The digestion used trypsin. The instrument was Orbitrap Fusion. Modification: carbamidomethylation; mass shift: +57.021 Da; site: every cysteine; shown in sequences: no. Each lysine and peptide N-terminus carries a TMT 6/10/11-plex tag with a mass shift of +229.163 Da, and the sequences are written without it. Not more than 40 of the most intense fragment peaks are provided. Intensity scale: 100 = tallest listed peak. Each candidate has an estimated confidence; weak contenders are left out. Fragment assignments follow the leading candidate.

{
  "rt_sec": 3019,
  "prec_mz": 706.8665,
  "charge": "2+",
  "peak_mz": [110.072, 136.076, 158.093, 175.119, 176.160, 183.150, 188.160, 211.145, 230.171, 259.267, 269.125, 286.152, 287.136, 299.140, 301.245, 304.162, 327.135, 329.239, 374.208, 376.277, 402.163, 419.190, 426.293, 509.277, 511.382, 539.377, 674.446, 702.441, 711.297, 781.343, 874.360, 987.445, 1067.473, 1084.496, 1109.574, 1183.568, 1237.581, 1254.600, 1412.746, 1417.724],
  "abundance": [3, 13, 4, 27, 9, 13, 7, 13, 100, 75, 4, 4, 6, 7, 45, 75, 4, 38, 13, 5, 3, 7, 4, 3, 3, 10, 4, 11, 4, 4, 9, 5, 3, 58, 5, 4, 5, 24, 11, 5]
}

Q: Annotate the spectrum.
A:
ion	m/z
Y immonium	136.076
y(1)-NH3	158.093
y(1)	175.119
internal PI-CO	183.150
internal PI	211.145
tag ion	230.171
y(2)-H2O	286.152
y(2)-NH3	287.136
internal YY-CO	299.140
a(1)	301.245
y(2)	304.162
internal YY	327.135
b(1)	329.239
internal PIY	374.208
y(3)-NH3	402.163
y(3)	419.190
b(2)	426.293
a(3)	511.382
b(3)	539.377
a(4)	674.446
b(4)	702.441
y(5)	711.297
internal PIYYEN(+0.98)	781.343
y(6)	874.360
y(7)	987.445
y(8)-NH3	1067.473
y(8)	1084.496
b(7)	1109.574

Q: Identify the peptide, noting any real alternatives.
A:
- VPIYYEN(+0.98)ER (confident)

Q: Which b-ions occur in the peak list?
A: b1, b2, b3, b4 and b7.

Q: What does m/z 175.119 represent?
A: Assignment for m/z 175.119: y(1), i.e. the last residue (R), charge 1+.